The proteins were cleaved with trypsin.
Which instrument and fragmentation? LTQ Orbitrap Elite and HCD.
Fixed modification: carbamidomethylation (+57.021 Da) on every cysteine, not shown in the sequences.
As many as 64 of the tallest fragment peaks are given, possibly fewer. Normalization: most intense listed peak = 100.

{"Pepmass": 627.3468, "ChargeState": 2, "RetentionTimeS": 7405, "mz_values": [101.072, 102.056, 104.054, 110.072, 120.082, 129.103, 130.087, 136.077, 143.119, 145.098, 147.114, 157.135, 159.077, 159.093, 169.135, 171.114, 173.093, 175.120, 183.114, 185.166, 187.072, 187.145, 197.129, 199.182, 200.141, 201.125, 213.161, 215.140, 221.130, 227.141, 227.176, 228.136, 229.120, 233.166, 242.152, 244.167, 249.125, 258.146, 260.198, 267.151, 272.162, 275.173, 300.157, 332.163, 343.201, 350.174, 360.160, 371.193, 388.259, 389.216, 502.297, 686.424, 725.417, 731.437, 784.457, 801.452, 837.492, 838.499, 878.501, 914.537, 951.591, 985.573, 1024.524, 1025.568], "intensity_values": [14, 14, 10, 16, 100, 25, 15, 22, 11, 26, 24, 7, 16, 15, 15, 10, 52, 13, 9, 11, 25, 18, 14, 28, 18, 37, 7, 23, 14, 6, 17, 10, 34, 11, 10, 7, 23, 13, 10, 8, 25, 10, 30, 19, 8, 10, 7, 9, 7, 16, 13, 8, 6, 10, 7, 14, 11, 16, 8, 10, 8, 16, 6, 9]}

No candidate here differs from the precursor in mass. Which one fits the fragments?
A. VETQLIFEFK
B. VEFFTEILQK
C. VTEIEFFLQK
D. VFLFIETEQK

The answer is VEFFTEILQK, option B. Matched b and y ion counts: 3 for A, 7 for B, 4 for C and 2 for D.

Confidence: very high
Assigned peaks: 101.072: Imm-Q, 102.056: Imm-E, 120.082: Imm-F, 129.103: y1-H2O, 130.087: y1-NH3, 147.114: y1, 201.125: a2, 229.120: b2, 258.146: y2-NH3, 275.173: y2, 388.259: y3, 731.437: y6, 878.501: y7, 1025.568: y8